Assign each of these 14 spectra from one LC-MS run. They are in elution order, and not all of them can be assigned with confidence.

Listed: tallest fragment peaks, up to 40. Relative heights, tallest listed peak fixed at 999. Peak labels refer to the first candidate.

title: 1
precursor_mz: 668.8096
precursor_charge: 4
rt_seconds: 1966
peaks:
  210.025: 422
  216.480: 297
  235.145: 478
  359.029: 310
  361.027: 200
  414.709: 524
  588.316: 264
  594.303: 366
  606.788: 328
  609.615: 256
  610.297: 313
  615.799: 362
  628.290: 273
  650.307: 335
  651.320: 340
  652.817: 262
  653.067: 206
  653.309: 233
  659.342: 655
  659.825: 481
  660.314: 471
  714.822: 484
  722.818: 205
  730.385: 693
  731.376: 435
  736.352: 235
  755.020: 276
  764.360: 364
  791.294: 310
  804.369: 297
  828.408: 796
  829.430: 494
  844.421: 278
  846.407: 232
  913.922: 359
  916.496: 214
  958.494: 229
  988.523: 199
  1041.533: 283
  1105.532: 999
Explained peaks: 594.303 = y5, 828.408 = y7, 414.709 = y7++, 714.822 = y12++, 764.360 = y13++, 913.922 = y15++, 609.615 = y15+++, 755.020 = y20+++, 846.407 = b8, 235.145 = a2
Best candidate: VYM[+15.9949]GHGGKPW[+15.9949]VSDFNHPHYQAGR (35%)

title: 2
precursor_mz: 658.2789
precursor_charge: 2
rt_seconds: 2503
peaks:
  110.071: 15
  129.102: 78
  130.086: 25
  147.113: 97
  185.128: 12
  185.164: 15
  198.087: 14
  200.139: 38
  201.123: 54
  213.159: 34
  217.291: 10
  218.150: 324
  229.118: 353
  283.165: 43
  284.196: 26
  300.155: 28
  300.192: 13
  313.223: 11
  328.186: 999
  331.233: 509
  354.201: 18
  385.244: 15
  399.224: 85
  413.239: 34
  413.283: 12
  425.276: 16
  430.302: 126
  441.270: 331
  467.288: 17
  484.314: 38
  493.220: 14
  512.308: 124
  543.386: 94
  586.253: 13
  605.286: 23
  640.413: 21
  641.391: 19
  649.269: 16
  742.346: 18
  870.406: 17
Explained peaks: 147.113 = y1, 605.286 = y5, 742.346 = y6, 870.406 = y8, 493.220 = y9++, 586.253 = y11++, 129.102 = y1-H2O, 130.086 = y1-NH3, 198.087 = b3-H2O, 649.269 = precursor-H2O++, 110.071 = H immonium
Best candidate: GSADDGAHSQNEK (90%)
Modified residues: none
Matched intensity: 9%
Source protein: Cytosolic non-specific dipeptidase (Cndp2, Q9D1A2)

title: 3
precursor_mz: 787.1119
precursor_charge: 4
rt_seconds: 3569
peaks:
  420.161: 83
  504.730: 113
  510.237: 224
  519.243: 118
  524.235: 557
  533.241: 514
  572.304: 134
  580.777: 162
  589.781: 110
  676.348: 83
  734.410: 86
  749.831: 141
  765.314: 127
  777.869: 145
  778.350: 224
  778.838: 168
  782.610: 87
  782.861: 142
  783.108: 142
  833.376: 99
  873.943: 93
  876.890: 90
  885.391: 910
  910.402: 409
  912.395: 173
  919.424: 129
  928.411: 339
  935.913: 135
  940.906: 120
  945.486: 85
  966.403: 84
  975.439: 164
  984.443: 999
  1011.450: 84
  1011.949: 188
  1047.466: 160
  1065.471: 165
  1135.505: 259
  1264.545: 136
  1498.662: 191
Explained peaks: 676.348 = y5, 919.424 = y7, 1135.505 = y9, 1264.545 = y10, 1498.662 = y12, 749.831 = y12++, 885.391 = y15++, 935.913 = y16++, 984.443 = y17++, 778.350 = y20+++, 928.411 = b8, 1065.471 = b9, 533.241 = b9++, 589.781 = b10++, 876.890 = y15-NH3++, 975.439 = y17-H2O++, 420.161 = b4-H2O, 910.402 = b8-H2O, 1047.466 = b9-H2O, 524.235 = b9-H2O++, 580.777 = b10-H2O++, 782.610 = precursor-H2O++++, 782.861 = precursor-NH3++++, 783.108 = precursor-NH3++++ 13C
Best candidate: EGGH[+57.0215]IVYDHLPTPSSPHESENEEC[+57.0215]VRI (15%); or [+57.0215]-EGGHIVYDHLPTPSSPHESENEEC[+57.0215]VRI (15%); or E[+57.0215]GGHIVYDHLPTPSSPHESENEEC[+57.0215]VRI (5%)

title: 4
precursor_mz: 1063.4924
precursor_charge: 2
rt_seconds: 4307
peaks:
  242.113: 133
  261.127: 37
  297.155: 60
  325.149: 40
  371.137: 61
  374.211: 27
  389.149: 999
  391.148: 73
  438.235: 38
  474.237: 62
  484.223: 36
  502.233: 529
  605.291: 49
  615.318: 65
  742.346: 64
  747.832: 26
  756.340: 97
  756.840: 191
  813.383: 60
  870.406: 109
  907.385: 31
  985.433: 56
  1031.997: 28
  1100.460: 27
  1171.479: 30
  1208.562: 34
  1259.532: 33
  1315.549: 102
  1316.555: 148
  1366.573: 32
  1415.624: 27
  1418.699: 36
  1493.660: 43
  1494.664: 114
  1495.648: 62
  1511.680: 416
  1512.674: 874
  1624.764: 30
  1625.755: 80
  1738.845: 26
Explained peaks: 605.291 = y5, 742.346 = y6, 813.383 = y7, 870.406 = y8, 985.433 = y9, 1100.460 = y10, 1315.549 = y13, 1511.680 = y15, 756.340 = y15++, 1624.764 = y16, 242.113 = b2, 389.149 = b3, 502.233 = b4, 615.318 = b5, 1493.660 = y15-H2O, 747.832 = y15-NH3++, 325.149 = b3-CH4SO, 371.137 = b3-H2O, 438.235 = b4-CH4SO, 484.223 = b4-H2O, 474.237 = a4, 261.127 = int(M[+15.9949]L), 374.211 = int(M[+15.9949]LL), 1316.555 = y13 13C
Best candidate: [+27.9949]-NVM[+15.9949]LLPVGSADDGAHSQNEK (90%)
Modified residues: formylation on the N-terminus and oxidation on M3
Matched intensity: 65%
Source protein: Cytosolic non-specific dipeptidase (Cndp2, Q9D1A2)

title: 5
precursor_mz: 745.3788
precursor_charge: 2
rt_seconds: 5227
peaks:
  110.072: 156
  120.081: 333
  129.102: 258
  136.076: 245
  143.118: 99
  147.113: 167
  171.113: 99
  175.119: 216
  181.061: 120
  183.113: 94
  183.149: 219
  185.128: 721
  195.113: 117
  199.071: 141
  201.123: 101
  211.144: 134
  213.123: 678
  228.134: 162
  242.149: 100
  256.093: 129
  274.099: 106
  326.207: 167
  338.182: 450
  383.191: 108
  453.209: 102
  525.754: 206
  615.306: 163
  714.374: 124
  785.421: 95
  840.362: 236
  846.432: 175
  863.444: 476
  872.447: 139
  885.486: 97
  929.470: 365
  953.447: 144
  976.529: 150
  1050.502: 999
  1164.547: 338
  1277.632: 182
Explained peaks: 175.119 = y1, 338.182 = y2, 453.209 = y3, 840.362 = y6, 953.447 = y7, 1050.502 = y8, 525.754 = y8++, 1164.547 = y9, 1277.632 = y10, 213.123 = b2, 326.207 = b3, 195.113 = b2-H2O, 185.128 = a2, 183.149 = int(PL-CO), 211.144 = int(PL), 228.134 = int(LN), 136.076 = Y immonium
Best candidate: [+27.9949]-AILNPLC[+57.0215]QVDYR (70%)

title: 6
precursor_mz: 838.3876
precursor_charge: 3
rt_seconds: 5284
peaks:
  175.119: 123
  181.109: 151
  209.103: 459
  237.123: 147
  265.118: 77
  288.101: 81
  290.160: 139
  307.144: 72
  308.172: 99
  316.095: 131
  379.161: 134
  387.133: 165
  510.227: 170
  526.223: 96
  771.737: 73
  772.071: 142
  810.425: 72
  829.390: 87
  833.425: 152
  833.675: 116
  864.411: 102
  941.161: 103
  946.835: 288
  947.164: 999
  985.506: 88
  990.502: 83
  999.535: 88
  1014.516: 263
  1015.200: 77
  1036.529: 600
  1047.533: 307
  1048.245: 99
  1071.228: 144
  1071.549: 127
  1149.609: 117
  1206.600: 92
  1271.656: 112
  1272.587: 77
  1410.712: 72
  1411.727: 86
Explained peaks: 307.144 = y2, 864.411 = y7, 1272.587 = y11, 316.095 = b2, 387.133 = b3, 288.101 = a2
Best candidate: [+26.0157]-C[+57.0215]EAFGWHTIIVDGHSVEELC[+57.0215]K (40%)

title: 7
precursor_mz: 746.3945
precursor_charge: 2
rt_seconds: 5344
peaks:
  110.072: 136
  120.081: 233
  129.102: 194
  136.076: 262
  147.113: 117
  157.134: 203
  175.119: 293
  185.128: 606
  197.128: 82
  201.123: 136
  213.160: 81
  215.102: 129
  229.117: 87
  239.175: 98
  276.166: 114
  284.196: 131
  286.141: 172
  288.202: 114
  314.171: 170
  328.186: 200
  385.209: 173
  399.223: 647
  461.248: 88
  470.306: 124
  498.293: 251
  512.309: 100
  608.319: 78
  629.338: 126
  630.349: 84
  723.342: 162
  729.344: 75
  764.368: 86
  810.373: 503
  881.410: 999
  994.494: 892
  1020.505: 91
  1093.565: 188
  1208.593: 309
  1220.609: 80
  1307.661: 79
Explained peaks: 175.119 = y1, 276.166 = y2, 461.248 = y4, 608.319 = y5, 723.342 = y6, 810.373 = y7, 881.410 = y8, 994.494 = y9, 1093.565 = y10, 1208.593 = y11, 1307.661 = y12, 185.128 = b2, 284.196 = b3, 399.223 = b4, 498.293 = b5, 157.134 = a2, 213.160 = int(VI), 215.102 = int(VD), 286.141 = int(AVD), 314.171 = int(VDV), 328.186 = int(DVI), 385.209 = int(AVDV), 120.081 = F immonium
Best candidate: LAVDVIASS[+27.9949]FGQTR (85%)
Modified residues: formylation on S9
Matched intensity: 77%
Source protein: Arginase-2, mitochondrial (Arg2, O08691)

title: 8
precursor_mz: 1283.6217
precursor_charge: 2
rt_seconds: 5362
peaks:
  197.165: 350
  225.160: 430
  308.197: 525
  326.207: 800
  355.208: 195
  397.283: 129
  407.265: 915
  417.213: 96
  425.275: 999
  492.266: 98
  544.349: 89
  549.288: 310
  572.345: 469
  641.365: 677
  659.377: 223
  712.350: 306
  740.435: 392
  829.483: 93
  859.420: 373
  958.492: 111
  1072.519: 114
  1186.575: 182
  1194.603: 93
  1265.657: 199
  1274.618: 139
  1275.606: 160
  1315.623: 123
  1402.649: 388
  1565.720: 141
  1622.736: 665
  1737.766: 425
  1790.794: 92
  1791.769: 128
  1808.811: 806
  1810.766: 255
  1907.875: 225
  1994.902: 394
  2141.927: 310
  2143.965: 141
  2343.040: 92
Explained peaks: 355.208 = y3, 492.266 = y4, 549.288 = y5, 712.350 = y6, 859.420 = y7, 958.492 = y8, 1072.519 = y9, 1186.575 = y10, 1315.623 = y11, 1402.649 = y12, 1565.720 = y13, 1622.736 = y14, 1737.766 = y15, 1808.811 = y16, 1907.875 = y17, 1994.902 = y18, 225.160 = b2, 326.207 = b3, 425.275 = b4, 572.345 = b5, 659.377 = b6, 829.483 = b8, 1790.794 = y16-H2O, 1791.769 = y16-NH3, 308.197 = b3-H2O, 407.265 = b4-H2O, 641.365 = b6-H2O, 740.435 = b7-H2O, 197.165 = a2, 397.283 = a4, 544.349 = a5, 1274.618 = precursor-H2O++
Best candidate: [+26.0157]-VVTVFSVADGYSENNVFYGHHAK (90%)
Modified residues: an acetaldehyde adduct on the N-terminus
Matched intensity: 89%
Source protein: WD repeat-containing protein 1 (Wdr1, O88342)

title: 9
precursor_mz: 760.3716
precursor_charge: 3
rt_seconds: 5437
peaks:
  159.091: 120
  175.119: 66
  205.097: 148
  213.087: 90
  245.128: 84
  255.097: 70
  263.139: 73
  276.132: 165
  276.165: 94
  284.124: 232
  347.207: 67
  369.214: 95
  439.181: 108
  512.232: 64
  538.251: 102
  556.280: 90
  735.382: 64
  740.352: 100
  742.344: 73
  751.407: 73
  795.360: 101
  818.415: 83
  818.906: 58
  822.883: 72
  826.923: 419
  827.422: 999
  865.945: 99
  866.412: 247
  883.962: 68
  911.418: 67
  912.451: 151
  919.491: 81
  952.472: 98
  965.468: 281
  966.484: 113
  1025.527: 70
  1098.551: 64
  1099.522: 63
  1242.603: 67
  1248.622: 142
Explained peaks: 556.280 = y5, 912.451 = y8, 1098.551 = y10, 1242.603 = y12, 822.883 = y15++, 205.097 = b2, 276.132 = b3, 159.091 = W immonium
Best candidate: FGAVFLWDTGSSVGE[+57.0215]ITGHNK (35%)

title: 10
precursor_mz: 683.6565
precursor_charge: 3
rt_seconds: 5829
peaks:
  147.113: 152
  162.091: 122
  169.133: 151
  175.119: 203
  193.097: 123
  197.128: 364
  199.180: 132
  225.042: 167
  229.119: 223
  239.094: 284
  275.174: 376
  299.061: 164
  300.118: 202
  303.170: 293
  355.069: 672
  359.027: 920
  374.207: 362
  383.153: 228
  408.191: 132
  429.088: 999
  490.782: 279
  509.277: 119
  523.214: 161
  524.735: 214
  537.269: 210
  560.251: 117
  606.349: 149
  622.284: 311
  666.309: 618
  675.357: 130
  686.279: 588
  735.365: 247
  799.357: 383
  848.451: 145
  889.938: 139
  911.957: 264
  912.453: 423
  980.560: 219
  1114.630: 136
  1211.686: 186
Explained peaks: 147.113 = y1, 408.191 = y3, 523.214 = y4, 686.279 = y5, 799.357 = y6, 912.453 = y7, 303.170 = b2, 374.207 = b3, 537.269 = b4, 666.309 = b5, 622.284 = y5-CH4SO, 735.365 = y6-CH4SO, 848.451 = y7-CH4SO, 275.174 = a2, 509.277 = a4, 300.118 = int(PSD)
Best candidate: [+26.0157]-LYAYEPSDTALLYDNM[+15.9949]K (90%)
Modified residues: an acetaldehyde adduct on the N-terminus and oxidation on M16
Matched intensity: 42%
Source protein: Anterior gradient protein 2 homolog (Agr2, O88312)

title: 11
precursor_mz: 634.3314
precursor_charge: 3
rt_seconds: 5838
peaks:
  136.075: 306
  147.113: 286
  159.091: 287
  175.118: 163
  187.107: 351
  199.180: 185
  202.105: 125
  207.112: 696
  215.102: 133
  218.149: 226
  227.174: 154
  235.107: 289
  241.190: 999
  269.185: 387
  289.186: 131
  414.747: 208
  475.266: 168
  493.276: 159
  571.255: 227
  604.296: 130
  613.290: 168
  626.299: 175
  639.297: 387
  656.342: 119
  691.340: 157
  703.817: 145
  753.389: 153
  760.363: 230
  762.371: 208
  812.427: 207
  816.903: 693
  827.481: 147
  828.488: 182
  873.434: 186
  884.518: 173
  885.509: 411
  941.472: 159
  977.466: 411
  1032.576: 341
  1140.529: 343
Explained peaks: 147.113 = y1, 218.149 = y2, 289.186 = y3, 475.266 = y4, 691.340 = y6, 762.371 = y7, 977.466 = y9, 1140.529 = y10, 639.297 = y11++, 703.817 = y12++, 760.363 = y13++, 816.903 = y14++, 269.185 = b2, 241.190 = a2, 199.180 = int(II-CO), 227.174 = int(II), 493.276 = int(ILEH), 136.075 = Y immonium, 159.091 = W immonium
Best candidate: [+42.0106]-LIILEHYSQASEWAAK (75%)

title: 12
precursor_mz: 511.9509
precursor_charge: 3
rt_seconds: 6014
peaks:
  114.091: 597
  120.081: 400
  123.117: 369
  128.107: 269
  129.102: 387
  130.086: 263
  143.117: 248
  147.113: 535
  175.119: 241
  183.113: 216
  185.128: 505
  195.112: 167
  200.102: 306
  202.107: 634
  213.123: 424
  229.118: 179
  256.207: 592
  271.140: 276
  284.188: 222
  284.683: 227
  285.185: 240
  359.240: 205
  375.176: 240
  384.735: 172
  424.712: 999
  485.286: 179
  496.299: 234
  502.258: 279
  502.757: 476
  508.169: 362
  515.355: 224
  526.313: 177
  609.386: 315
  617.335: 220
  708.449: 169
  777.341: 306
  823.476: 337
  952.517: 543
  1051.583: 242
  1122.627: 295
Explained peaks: 175.119 = y1, 359.240 = y3, 496.299 = y4, 609.386 = y5, 708.449 = y6, 823.476 = y7, 952.517 = y8, 1051.583 = y9, 1122.627 = y10, 213.123 = b2, 617.335 = y11-NH3++, 195.112 = b2-H2O, 114.091 = a1, 185.128 = a2, 271.140 = int(AAQ)
Best candidate: [+42.0106]-VAAQAVEDVLHIAR (70%)

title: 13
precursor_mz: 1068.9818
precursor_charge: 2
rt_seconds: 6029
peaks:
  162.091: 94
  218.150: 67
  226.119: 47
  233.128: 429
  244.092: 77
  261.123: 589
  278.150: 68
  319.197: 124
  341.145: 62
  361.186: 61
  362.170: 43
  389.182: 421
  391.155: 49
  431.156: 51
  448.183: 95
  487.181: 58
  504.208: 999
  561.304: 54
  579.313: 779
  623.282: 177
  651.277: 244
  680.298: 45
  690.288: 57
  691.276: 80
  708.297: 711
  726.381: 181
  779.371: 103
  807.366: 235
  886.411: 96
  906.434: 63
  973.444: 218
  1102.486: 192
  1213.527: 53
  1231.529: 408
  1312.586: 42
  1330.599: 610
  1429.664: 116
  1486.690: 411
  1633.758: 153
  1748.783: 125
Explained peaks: 218.150 = y2, 319.197 = y3, 579.313 = y5, 726.381 = y6, 886.411 = y7, 973.444 = y8, 1102.486 = y9, 1231.529 = y10, 1330.599 = y11, 1429.664 = y12, 1486.690 = y13, 1633.758 = y14, 1748.783 = y15, 261.123 = b2, 389.182 = b3, 504.208 = b4, 651.277 = b5, 708.297 = b6, 807.366 = b7, 906.434 = b8, 561.304 = y5-H2O, 1213.527 = y10-H2O, 1312.586 = y11-H2O, 487.181 = b4-NH3, 690.288 = b6-H2O, 691.276 = b6-NH3, 162.091 = a1, 233.128 = a2, 361.186 = a3, 623.282 = a5, 779.371 = a7, 244.092 = int(QD), 362.170 = int(PYT), 448.183 = int(QDFG)
Best candidate: [+26.0157]-YAQDFGVVEESC[+57.0215]FPYTAK (85%)
Modified residues: an acetaldehyde adduct on the N-terminus and carbamidomethylation on C12
Matched intensity: 96%
Source protein: Dipeptidyl peptidase 1 (Ctsc, P97821)

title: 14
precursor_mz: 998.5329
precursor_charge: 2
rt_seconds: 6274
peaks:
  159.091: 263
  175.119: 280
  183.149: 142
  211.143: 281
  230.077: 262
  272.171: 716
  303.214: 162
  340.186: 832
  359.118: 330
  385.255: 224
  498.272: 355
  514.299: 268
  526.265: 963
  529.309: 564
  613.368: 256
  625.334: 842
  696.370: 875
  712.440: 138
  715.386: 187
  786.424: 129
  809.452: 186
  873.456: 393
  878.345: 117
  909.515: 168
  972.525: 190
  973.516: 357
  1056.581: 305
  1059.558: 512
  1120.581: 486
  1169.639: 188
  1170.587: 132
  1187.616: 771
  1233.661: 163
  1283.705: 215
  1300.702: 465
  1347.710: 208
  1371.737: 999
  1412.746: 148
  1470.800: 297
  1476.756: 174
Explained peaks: 175.119 = y1, 303.214 = y2, 529.309 = y4, 715.386 = y5, 786.424 = y6, 873.456 = y7, 972.525 = y8, 1059.558 = y9, 1187.616 = y10, 1300.702 = y11, 1371.737 = y12, 1470.800 = y13, 211.143 = b2, 340.186 = b3, 526.265 = b4, 625.334 = b5, 696.370 = b6, 809.452 = b7, 1170.587 = y10-NH3, 183.149 = a2, 498.272 = a4, 159.091 = W immonium
Best candidate: [+26.0157]-LAEWVAIQSVSAWPEKR (90%)
Modified residues: an acetaldehyde adduct on the N-terminus
Matched intensity: 68%
Source protein: Cytosolic non-specific dipeptidase (Cndp2, Q9D1A2)

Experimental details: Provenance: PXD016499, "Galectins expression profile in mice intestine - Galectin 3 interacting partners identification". Taxon: Mus musculus. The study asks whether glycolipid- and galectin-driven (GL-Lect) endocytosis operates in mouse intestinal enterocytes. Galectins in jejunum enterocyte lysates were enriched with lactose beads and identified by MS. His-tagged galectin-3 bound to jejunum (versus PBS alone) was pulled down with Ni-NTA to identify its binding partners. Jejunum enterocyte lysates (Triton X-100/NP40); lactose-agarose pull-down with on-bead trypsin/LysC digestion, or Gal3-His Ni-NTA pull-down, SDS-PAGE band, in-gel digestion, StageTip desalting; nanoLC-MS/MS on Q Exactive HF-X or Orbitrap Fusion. Digestion of the proteins employed trypsin. Fragment ions were generated by HCD.